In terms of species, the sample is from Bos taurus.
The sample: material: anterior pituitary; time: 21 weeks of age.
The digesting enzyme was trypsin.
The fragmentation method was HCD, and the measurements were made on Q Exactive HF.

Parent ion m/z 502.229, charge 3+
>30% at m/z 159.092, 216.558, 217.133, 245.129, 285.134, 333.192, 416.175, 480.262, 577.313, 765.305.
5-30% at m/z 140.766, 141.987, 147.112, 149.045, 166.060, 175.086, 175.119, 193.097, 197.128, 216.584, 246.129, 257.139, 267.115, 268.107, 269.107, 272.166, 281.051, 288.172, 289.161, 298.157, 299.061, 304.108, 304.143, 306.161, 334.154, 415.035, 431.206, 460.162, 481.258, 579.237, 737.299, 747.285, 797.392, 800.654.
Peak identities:
m/z 147.112: y1
m/z 333.192: y2
m/z 480.262: y3
m/z 577.313: y4
m/z 289.161: y4++
m/z 797.392: y6
m/z 285.134: b2
m/z 416.175: b3
m/z 579.237: b4
m/z 765.305: b6
m/z 747.285: b6-H2O
m/z 257.139: a2
m/z 217.133: int(PF-CO)
m/z 245.129: int(PF)
m/z 269.107: int(HM)
m/z 306.161: int(FW-CO)
m/z 334.154: int(FW)
m/z 431.206: int(PFW)
m/z 159.092: imm W
Sequence: FHMYEGYPFWK, probability 99%
Modified residues: none; Chemical formula: C76H93N15O16S; Calculated mass: 1503.6645 Da; Matched intensity: 68%; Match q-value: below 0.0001; Residues whose order the peaks leave open: F1-H2